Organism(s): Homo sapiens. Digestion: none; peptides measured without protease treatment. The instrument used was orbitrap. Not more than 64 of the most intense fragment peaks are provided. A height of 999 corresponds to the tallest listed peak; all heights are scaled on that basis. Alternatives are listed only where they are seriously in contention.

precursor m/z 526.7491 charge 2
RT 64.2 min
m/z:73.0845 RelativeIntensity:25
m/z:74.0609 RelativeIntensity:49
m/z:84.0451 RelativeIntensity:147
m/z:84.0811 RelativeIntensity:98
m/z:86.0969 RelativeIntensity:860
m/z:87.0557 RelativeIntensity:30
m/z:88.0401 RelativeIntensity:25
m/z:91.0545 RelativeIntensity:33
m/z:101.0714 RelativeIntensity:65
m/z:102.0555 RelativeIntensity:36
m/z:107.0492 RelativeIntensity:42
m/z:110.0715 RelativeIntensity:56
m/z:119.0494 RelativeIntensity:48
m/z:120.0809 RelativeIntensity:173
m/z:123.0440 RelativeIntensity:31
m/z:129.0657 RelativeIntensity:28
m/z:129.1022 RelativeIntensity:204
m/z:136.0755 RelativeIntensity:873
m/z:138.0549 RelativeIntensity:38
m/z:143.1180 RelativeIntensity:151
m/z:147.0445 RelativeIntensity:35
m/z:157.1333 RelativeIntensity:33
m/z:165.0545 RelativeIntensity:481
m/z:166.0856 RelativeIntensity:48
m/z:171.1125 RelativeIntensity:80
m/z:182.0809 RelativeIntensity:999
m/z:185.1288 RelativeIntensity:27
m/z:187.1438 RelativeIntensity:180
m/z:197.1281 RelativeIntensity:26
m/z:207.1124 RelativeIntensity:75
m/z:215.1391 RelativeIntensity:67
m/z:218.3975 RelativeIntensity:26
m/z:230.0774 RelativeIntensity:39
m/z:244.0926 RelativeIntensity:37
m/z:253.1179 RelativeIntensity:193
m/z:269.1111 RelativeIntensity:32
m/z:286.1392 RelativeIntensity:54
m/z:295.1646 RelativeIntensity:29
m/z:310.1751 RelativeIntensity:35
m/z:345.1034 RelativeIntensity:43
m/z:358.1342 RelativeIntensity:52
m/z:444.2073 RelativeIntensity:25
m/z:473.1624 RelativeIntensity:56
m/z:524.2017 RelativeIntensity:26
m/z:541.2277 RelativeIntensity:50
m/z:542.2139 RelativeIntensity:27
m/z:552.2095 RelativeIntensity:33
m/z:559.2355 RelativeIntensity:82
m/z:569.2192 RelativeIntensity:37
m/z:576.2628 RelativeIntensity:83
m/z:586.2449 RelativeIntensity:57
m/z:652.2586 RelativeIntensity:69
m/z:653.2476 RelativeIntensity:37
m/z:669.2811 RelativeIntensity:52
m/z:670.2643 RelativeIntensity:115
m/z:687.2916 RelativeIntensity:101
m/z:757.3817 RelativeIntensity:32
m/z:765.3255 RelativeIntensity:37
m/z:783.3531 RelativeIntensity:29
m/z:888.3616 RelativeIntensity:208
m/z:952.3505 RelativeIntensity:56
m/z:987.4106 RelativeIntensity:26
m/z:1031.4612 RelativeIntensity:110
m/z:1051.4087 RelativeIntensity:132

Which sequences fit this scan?
TLDNDQLAY (prob. 99%)

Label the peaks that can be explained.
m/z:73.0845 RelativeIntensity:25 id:unknown
m/z:74.0609 RelativeIntensity:49 id:a_1
m/z:84.0451 RelativeIntensity:147 id:Q-NH3 immonium
m/z:84.0811 RelativeIntensity:98 id:unknown
m/z:86.0969 RelativeIntensity:860 id:L/I immonium
m/z:87.0557 RelativeIntensity:30 id:N immonium
m/z:88.0401 RelativeIntensity:25 id:D immonium
m/z:91.0545 RelativeIntensity:33 id:unknown
m/z:101.0714 RelativeIntensity:65 id:Q immonium
m/z:102.0555 RelativeIntensity:36 id:unknown
m/z:107.0492 RelativeIntensity:42 id:unknown
m/z:110.0715 RelativeIntensity:56 id:unknown
m/z:119.0494 RelativeIntensity:48 id:unknown
m/z:120.0809 RelativeIntensity:173 id:unknown
m/z:123.0440 RelativeIntensity:31 id:unknown
m/z:129.0657 RelativeIntensity:28 id:unknown
m/z:129.1022 RelativeIntensity:204 id:unknown
m/z:136.0755 RelativeIntensity:873 id:Y immonium
m/z:138.0549 RelativeIntensity:38 id:unknown
m/z:143.1180 RelativeIntensity:151 id:unknown
m/z:147.0445 RelativeIntensity:35 id:unknown
m/z:157.1333 RelativeIntensity:33 id:internal LA-CO
m/z:165.0545 RelativeIntensity:481 id:unknown
m/z:166.0856 RelativeIntensity:48 id:unknown
m/z:171.1125 RelativeIntensity:80 id:unknown
m/z:182.0809 RelativeIntensity:999 id:y_1
m/z:185.1288 RelativeIntensity:27 id:internal LA
m/z:187.1438 RelativeIntensity:180 id:a_2
m/z:197.1281 RelativeIntensity:26 id:b_2-H2O
m/z:207.1124 RelativeIntensity:75 id:unknown
m/z:215.1391 RelativeIntensity:67 id:b_2
m/z:218.3975 RelativeIntensity:26 id:unknown
m/z:230.0774 RelativeIntensity:39 id:internal DN
m/z:244.0926 RelativeIntensity:37 id:internal DQ
m/z:253.1179 RelativeIntensity:193 id:y_2
m/z:269.1111 RelativeIntensity:32 id:unknown
m/z:286.1392 RelativeIntensity:54 id:unknown
m/z:295.1646 RelativeIntensity:29 id:unknown
m/z:310.1751 RelativeIntensity:35 id:unknown
m/z:345.1034 RelativeIntensity:43 id:internal DND
m/z:358.1342 RelativeIntensity:52 id:internal NDQ
m/z:444.2073 RelativeIntensity:25 id:b_4
m/z:473.1624 RelativeIntensity:56 id:internal DNDQ
m/z:524.2017 RelativeIntensity:26 id:unknown
m/z:541.2277 RelativeIntensity:50 id:b_5-H2O
m/z:542.2139 RelativeIntensity:27 id:b_5-NH3
m/z:552.2095 RelativeIntensity:33 id:unknown
m/z:559.2355 RelativeIntensity:82 id:b_5
m/z:569.2192 RelativeIntensity:37 id:unknown
m/z:576.2628 RelativeIntensity:83 id:unknown
m/z:586.2449 RelativeIntensity:57 id:unknown
m/z:652.2586 RelativeIntensity:69 id:unknown
m/z:653.2476 RelativeIntensity:37 id:unknown
m/z:669.2811 RelativeIntensity:52 id:b_6-H2O
m/z:670.2643 RelativeIntensity:115 id:b_6-NH3
m/z:687.2916 RelativeIntensity:101 id:b_6
m/z:757.3817 RelativeIntensity:32 id:unknown
m/z:765.3255 RelativeIntensity:37 id:unknown
m/z:783.3531 RelativeIntensity:29 id:b_7-NH3
m/z:888.3616 RelativeIntensity:208 id:unknown
m/z:952.3505 RelativeIntensity:56 id:unknown
m/z:987.4106 RelativeIntensity:26 id:unknown
m/z:1031.4612 RelativeIntensity:110 id:unknown
m/z:1051.4087 RelativeIntensity:132 id:unknown

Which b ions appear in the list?
b2, b4, b5 and b6.

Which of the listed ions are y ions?
y1 and y2.

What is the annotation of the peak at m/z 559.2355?
m/z 559.2355 is identified as b_5, representing the first 5 residues (TLDND), charge 1+.

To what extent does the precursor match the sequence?
The error is +1.4 ppm relative to the theoretical m/z of 526.7484.